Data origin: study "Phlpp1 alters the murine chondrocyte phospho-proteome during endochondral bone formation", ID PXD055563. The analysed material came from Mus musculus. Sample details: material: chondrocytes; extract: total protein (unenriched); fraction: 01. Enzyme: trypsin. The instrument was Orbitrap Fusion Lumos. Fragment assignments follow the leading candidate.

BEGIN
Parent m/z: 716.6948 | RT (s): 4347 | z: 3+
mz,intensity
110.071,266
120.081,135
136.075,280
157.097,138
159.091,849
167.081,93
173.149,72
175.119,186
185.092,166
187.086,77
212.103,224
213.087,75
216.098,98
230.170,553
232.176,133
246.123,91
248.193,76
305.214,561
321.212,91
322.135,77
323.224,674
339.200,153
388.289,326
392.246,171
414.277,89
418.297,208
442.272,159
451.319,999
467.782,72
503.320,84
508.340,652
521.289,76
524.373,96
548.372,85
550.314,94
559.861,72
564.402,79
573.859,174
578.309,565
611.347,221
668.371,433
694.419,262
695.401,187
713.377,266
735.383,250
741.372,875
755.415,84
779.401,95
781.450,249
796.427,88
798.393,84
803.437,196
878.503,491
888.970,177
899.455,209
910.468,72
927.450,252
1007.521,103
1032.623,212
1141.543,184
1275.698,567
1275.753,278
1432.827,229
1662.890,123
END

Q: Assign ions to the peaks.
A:
m/z 136.075: imm(Y)
m/z 159.091: imm(W)
m/z 305.214: whole tag
m/z 392.246: b1+
m/z 451.319: y1+
m/z 550.314: a3+
m/z 578.309: b3+
m/z 611.347: y2+
m/z 668.371: y3+
m/z 713.377: a4+
m/z 741.372: b4+
m/z 779.401: y4-NH3+
m/z 796.427: y4+
m/z 899.455: a5+
m/z 910.468: y5+
m/z 927.450: b5+
m/z 1007.521: y6+
m/z 1141.543: b7+

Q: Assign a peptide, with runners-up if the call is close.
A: (+304.21)-SGEYWVDPNQGC(+57.02)K(+304.21), 99%

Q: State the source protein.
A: Collagen alpha-1(III) chain (Col3a1, P08121), residues 1272 to 1284.

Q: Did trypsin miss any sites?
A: None.

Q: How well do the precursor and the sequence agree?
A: Using the theoretical m/z of 716.6940, one obtains an error of +1.1 ppm.

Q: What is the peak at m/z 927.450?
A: m/z 927.450, ion b5+, the first 5 residues (SGEYW), charge 1+.